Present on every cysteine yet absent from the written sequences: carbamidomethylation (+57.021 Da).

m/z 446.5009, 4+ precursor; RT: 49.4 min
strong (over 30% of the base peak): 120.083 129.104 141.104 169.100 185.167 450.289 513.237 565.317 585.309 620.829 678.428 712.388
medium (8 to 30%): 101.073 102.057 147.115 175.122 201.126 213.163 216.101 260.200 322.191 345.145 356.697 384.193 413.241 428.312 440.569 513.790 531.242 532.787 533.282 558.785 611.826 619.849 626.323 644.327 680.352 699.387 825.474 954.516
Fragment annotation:
- 129.104: y1-H2O
- 644.327: b5
- 102.057: E immonium
- 531.242: b4
- 147.115: y1
- 513.790: y9++
- 699.387: y6
- 260.200: y2
Proposed peptide: MRENLIDLVHNSTLK - probable
PTMs: none | Mass error: +16.1 ppm | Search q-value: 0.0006 | Organism: Brochothrix thermosphacta | Precursor neutral mass: 1781.974 Da

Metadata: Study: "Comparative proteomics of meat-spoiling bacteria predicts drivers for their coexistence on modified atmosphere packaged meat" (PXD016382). Sample details: material: bacterial cells; medium: meat simulation medium; time: exponential growth phase. Protease used: trypsin. Mass spectrometer Q Exactive HF-X, fragmentation HCD.